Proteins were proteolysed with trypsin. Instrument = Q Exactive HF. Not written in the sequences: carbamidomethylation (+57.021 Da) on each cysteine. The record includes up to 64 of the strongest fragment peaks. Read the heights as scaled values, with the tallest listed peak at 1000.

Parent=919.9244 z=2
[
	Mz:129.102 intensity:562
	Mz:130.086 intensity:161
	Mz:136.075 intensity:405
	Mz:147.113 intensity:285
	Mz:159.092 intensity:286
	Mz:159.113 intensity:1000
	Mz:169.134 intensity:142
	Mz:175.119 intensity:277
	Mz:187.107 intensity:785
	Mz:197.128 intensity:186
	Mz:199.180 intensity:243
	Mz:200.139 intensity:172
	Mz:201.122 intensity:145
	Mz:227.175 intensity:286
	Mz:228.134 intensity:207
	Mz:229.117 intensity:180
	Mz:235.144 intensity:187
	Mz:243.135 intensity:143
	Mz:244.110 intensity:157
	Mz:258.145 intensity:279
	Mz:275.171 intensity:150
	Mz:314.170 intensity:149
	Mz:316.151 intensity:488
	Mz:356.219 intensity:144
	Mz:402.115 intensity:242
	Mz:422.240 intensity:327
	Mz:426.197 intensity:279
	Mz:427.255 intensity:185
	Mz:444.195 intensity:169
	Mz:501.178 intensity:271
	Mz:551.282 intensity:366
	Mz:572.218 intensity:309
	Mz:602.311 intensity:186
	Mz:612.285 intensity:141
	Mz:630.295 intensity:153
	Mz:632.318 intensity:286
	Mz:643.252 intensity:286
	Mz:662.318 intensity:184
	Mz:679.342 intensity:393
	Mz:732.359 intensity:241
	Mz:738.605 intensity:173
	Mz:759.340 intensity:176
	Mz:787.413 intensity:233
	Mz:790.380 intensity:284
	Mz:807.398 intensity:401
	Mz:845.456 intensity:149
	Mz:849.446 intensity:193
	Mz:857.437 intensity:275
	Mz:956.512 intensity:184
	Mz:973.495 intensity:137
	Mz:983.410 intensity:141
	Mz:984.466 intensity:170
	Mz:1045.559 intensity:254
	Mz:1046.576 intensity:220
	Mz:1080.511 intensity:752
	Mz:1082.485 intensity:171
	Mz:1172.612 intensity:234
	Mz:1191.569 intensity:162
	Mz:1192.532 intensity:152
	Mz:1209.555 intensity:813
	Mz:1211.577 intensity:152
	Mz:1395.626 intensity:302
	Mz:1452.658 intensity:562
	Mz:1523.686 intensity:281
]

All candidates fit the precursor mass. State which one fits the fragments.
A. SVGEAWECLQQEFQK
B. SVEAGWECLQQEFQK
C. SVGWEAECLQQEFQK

B, sequence SVEAGWECLQQEFQK. How many b and y ions does each candidate match? 12 for A, 14 for B and 11 for C.

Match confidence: 0.99
Annotated peaks:
m/z 129.10: y(1)-18
m/z 130.09: y(1)-17
m/z 147.11: y(1)
m/z 159.09: immonium W
m/z 159.11: a(2)
m/z 187.11: b(2)
m/z 201.12: VE-28 internal
m/z 229.12: VE internal
m/z 244.11: GW internal
m/z 258.15: y(2)-17
m/z 275.17: y(2)
m/z 316.15: b(3)
m/z 422.24: y(3)
m/z 426.20: b(5)-18
m/z 551.28: y(4)
m/z 630.30: b(6)
m/z 662.32: y(5)-17
m/z 679.34: y(5)
m/z 790.38: y(6)-17
m/z 807.40: y(6)
m/z 1080.51: y(8)
m/z 1192.53: y(9)-17
m/z 1209.56: y(9)
m/z 1395.63: y(10)
m/z 1452.66: y(11)
m/z 1523.69: y(12)